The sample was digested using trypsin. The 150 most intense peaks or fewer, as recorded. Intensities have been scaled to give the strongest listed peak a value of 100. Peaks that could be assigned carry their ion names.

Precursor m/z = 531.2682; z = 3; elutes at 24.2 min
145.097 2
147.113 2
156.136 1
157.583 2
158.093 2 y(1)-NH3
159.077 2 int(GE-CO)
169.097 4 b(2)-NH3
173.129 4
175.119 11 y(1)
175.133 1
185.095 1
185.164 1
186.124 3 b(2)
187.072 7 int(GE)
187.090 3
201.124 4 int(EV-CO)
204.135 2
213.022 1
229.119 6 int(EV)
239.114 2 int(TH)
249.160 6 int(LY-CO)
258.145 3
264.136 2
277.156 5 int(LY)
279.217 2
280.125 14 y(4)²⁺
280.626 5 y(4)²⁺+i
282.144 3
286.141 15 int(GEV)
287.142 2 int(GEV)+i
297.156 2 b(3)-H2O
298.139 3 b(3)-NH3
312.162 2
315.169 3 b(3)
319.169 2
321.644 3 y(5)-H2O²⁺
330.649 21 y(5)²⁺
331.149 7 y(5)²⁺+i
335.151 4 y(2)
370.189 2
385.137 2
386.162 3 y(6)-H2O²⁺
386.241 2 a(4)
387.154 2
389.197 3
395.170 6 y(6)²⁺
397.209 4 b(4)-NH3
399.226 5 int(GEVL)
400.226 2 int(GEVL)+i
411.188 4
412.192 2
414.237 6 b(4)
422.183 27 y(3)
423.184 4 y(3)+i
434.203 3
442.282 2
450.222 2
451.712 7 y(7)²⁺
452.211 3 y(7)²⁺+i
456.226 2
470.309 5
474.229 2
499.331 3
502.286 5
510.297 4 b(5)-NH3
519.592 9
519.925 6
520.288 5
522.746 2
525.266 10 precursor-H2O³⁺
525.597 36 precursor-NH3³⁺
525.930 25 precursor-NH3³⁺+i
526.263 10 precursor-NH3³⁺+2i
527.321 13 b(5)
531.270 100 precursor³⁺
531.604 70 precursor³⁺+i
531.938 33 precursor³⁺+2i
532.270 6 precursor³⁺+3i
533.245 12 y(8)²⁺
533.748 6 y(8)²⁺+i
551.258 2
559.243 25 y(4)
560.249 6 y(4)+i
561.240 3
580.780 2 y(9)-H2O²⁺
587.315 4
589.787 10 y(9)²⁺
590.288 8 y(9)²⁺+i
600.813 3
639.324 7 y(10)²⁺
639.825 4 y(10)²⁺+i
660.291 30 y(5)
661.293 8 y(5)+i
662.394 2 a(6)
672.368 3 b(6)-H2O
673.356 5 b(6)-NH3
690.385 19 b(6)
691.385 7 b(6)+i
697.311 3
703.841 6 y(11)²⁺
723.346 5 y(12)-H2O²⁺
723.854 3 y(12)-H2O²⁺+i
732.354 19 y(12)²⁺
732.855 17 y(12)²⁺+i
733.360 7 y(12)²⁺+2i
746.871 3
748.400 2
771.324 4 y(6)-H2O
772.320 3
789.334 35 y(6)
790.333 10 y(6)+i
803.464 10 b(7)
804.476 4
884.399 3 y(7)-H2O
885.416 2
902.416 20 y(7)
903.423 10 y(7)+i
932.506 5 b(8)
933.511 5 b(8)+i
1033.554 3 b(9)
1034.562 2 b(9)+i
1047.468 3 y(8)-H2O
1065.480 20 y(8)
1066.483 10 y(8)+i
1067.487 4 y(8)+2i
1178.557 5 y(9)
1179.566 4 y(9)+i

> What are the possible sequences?
KGEVLYLETHSC(cam)R - firm

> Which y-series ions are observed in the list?
y1, y2, y3, y4, y5, y6, y7, y8, y9, y10, y11 and y12.

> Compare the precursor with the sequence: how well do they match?
Expected m/z 531.2681; deviation +0.2 ppm.